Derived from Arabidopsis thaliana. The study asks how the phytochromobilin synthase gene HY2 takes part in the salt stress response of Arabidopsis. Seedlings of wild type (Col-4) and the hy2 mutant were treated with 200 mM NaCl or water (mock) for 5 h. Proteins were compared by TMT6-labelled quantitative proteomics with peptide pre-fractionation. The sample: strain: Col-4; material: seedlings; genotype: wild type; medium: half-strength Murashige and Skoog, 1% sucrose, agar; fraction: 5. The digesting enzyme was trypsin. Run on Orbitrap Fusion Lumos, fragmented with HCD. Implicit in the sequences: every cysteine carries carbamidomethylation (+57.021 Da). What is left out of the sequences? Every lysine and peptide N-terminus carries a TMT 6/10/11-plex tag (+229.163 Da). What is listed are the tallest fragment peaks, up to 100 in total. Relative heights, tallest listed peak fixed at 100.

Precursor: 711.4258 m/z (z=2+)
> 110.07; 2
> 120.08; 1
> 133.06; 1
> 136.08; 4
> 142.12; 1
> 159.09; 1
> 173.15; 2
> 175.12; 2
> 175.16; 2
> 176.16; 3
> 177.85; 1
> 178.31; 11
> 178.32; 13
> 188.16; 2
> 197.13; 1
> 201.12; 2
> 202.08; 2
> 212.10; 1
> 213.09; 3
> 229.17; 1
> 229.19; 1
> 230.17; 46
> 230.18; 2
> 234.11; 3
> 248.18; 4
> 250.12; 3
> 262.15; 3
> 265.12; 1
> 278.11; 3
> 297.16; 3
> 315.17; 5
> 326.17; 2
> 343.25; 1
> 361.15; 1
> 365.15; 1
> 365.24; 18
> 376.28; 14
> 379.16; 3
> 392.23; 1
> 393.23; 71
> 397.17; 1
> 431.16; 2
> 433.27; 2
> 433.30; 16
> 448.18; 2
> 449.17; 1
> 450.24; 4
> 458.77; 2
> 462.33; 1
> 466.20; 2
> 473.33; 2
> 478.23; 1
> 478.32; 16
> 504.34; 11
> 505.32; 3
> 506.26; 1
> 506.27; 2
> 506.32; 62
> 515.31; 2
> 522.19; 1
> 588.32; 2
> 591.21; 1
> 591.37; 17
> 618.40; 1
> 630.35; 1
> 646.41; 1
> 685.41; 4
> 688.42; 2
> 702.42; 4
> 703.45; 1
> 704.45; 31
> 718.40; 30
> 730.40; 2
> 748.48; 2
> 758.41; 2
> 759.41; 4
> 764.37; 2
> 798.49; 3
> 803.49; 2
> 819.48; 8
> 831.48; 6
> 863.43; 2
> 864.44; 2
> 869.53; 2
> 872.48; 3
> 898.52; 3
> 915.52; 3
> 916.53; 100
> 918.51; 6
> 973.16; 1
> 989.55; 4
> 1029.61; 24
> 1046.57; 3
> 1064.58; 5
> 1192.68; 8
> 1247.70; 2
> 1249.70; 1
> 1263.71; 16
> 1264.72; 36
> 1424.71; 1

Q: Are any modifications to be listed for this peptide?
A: The answer is no.

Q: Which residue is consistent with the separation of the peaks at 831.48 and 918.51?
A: Observed difference: 87.03. Matching residue: serine (S). Residue mass: 87.03.

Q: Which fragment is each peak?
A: 376.28 (y_1+), 433.30 (y_2+), 504.34 (y_3+), 591.37 (y_4+), 704.45 (y_5+), 819.48 (y_6+), 916.53 (y_7+), 458.77 (y_7++), 1029.61 (y_8+), 515.31 (y_8++), 393.23 (b_1+), 506.32 (b_2+), 718.40 (b_4+), 831.48 (b_5+), 918.51 (b_6+), 989.55 (b_7+), 1046.57 (b_8+), 898.52 (y_7-H2O+), 365.24 (a_1+), 478.32 (a_2+), 803.49 (a_5+), 702.42 (p-H2O++), 201.12 (int LS), 213.09 (int PD), 326.17 (int LPD), 136.08 (imm. Y), 230.17 (whole tag)

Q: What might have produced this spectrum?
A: YLPDLSAGK - confident

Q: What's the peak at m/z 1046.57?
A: The identity of the m/z 1046.57 peak is b_8+: the first 8 residues (YLPDLSAG), charge 1+.

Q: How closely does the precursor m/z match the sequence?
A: Against the calculated m/z of 711.4239, the error is +2.7 ppm.

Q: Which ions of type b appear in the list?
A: b1, b2, b4, b5, b6, b7 and b8.

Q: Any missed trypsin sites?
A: There are none.